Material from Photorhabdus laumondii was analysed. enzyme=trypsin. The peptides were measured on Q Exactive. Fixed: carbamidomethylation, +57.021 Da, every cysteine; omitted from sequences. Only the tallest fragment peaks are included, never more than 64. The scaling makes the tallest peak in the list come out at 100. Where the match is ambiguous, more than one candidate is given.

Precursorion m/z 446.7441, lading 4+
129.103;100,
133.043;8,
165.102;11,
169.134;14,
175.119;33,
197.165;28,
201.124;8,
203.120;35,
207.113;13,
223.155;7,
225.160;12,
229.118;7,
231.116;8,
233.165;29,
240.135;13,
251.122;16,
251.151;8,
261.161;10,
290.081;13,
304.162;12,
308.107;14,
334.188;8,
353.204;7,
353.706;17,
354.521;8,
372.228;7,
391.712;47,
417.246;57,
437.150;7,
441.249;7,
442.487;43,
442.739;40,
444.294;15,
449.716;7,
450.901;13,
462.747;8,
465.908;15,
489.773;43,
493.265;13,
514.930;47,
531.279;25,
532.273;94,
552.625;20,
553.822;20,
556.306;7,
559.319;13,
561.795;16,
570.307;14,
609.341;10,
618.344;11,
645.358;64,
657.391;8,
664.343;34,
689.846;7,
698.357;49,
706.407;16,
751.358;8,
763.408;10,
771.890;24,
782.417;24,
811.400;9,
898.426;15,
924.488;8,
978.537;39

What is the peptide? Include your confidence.
KIFCEKPVHLDIER - very high

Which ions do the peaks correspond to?
532.27 y4 | 645.36 y5 | 417.25 y3 | 698.36 y11++ | 391.71 y6++ | 514.93 y12+++ | 489.77 y8++ | 442.49 precursor-NH3++++ | 442.74 precursor-NH3++++ M+1 | 978.54 y8 | 175.12 y1 | 233.17 int IF-CO | 531.28 b4-H2O | 771.89 y12++ | 782.42 y6 | 552.63 y13+++ | 553.82 y9++ | 561.80 b9-NH3++ | 465.91 y11+++ | 308.11 int FC | 570.31 b9++ | 290.08 int CE | 493.27 b8-NH3++ | 225.16 b2-NH3 | 304.16 y2 | 618.34 y10++ | 261.16 int IF | 609.34 y10-H2O++ | 251.15 int HL | 334.19 int PVH | 201.12 int LD-CO | 133.04 imm. C(cam) | 441.25 y7++ | 437.15 int FCE | 223.16 int HL-CO | 229.12 int LD | 689.85 y11-NH3++ | 372.23 b3-NH3

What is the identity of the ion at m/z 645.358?
Ion: y5. m/z: 645.358. Corresponds to the last 5 residues (LDIER), charge 1+.

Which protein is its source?
Inositol 2-dehydrogenase (iolG, A0A6L9JH77), residues 87 to 100.